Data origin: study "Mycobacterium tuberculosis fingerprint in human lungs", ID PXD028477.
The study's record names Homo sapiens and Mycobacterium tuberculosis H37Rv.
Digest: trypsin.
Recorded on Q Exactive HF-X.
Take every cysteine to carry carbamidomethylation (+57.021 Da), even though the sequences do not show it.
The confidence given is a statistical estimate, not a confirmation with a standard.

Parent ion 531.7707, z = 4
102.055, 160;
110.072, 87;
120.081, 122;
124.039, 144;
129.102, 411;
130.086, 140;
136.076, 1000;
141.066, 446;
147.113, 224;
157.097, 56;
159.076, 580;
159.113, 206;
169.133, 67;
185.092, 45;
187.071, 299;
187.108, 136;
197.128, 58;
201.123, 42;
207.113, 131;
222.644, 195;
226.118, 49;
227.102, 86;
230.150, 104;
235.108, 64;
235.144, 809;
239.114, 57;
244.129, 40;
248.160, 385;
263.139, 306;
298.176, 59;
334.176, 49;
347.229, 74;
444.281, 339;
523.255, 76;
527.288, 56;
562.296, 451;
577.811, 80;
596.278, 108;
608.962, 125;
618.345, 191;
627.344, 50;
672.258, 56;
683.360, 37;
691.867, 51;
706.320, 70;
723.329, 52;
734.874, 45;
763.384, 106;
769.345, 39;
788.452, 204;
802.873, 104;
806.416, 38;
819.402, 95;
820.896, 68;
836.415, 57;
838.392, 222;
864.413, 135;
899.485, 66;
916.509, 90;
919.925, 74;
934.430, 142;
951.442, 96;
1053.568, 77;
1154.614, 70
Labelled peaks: -
ID: no peptide assigned
Precursor neutral mass: 2123.054 Da